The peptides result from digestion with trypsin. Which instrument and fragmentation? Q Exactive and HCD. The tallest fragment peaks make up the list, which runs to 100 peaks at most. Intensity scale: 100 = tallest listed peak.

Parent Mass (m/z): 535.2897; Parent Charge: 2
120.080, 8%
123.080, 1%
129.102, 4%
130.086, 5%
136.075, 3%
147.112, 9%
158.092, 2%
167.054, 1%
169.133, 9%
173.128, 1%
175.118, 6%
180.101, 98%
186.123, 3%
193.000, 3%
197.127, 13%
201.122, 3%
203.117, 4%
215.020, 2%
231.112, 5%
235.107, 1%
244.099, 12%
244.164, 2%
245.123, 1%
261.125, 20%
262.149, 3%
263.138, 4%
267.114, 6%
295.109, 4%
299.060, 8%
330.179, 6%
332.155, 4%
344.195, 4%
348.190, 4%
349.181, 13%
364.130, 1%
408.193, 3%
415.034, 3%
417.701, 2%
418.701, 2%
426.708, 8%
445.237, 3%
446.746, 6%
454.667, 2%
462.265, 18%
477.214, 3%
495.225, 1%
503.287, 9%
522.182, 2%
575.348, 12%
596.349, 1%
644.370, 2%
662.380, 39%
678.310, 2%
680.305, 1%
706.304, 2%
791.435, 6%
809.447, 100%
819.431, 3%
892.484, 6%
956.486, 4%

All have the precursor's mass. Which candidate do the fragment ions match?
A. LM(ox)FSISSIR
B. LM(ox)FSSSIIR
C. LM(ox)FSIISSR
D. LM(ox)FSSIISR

Choice C, LM(ox)FSIISSR. Ion matches (b and y): 9 for A, 8 for B, 11 for C and 9 for D.

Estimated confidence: almost certain, 99%
Peaks accounted for: {"immonium F": 120.080, "y1-NH3": 158.092, "SI-CO internal": 173.128, "y1": 175.118, "b2-CH4SO": 197.127, "SI internal": 201.122, "FS internal": 235.107, "y2-NH3": 245.123, "b2": 261.125, "y2": 262.149, "M(ox)F-CO internal": 267.114, "M(ox)F internal": 295.109, "FSI-H2O internal": 330.179, "y3-NH3": 332.155, "b3-CH4SO": 344.195, "FSI internal": 348.190, "y3": 349.181, "b3": 408.193, "y4-NH3": 445.237, "y4": 462.265, "b4-H2O": 477.214, "b4": 495.225, "prec-CH4SO 2+": 503.287, "y5": 575.348, "y6-H2O": 644.370, "y6": 662.380, "y7-H2O": 791.435, "y7": 809.447, "y8-CH4SO": 892.484, "y8": 956.486}